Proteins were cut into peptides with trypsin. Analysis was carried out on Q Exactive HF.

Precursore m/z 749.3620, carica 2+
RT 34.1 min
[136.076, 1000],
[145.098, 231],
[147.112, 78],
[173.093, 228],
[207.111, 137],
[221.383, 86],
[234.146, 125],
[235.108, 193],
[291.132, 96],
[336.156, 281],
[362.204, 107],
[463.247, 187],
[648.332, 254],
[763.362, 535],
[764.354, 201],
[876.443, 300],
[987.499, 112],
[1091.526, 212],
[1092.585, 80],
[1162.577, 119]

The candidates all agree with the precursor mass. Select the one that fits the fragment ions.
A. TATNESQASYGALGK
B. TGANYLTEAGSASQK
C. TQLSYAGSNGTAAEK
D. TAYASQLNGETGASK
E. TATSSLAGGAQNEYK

TAYASQLNGETGASK, choice D.

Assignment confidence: 99%
Explained peaks: {"Y immonium": 136.08, "y8": 763.36, "y9": 876.44, "b3": 336.16, "a2": 145.10, "b2": 173.09, "y11": 1091.53, "internal AY": 235.11, "y5": 463.25, "internal AY-CO": 207.11, "y2": 234.15, "y12": 1162.58, "y4": 362.20, "y1": 147.11}